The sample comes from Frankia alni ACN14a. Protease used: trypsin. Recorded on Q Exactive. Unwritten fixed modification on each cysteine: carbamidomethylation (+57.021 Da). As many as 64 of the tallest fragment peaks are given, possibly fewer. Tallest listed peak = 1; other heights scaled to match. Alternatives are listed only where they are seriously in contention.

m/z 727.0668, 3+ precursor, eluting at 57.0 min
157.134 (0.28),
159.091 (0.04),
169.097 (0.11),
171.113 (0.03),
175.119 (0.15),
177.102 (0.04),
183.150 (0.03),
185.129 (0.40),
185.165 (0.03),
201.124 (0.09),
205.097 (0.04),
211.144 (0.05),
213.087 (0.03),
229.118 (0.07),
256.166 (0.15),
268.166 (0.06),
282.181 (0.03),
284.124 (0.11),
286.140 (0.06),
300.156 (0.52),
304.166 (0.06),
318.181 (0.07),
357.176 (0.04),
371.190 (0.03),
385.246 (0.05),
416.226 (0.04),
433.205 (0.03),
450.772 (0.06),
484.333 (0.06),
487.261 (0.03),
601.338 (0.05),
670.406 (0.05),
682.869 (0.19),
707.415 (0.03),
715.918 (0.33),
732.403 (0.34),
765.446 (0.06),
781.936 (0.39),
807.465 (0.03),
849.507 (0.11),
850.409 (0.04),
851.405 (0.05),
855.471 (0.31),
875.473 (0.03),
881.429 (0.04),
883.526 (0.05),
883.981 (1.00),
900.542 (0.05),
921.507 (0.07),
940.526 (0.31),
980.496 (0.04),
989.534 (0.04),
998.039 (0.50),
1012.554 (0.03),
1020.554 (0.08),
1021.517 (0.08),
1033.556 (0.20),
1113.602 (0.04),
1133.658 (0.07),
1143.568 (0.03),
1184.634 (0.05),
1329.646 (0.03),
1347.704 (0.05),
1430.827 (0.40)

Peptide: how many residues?
20 amino acid residues.

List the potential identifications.
LADLGFVVYATEGTAQVLRR
P(correct): 99%
Other contenders: none

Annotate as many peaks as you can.
| m/z | ion |
|---|---|
| 175.119 | y1 |
| 900.542 | y8 |
| 450.772 | y8(2+) |
| 601.338 | y11(2+) |
| 682.869 | y12(2+) |
| 732.403 | y13(2+) |
| 781.936 | y14(2+) |
| 855.471 | y15(2+) |
| 883.981 | y16(2+) |
| 940.526 | y17(2+) |
| 998.039 | y18(2+) |
| 1033.556 | y19(2+) |
| 185.129 | b2 |
| 300.156 | b3 |
| 1012.554 | y9-NH3 |
| 1113.602 | y10-NH3 |
| 1184.634 | y11-NH3 |
| 1347.704 | y12-NH3 |
| 875.473 | y16-NH3(2+) |
| 157.134 | a2 |
| 171.113 | internal-LG |
| 177.102 | internal-GF-CO |
| 201.124 | internal-DL-CO |
| 205.097 | internal-GF |
| 229.118 | internal-DL |
| 286.140 | internal-DLG |
| 304.166 | internal-GFV |
| 318.181 | internal-LGF |
| 357.176 | internal-ADLG |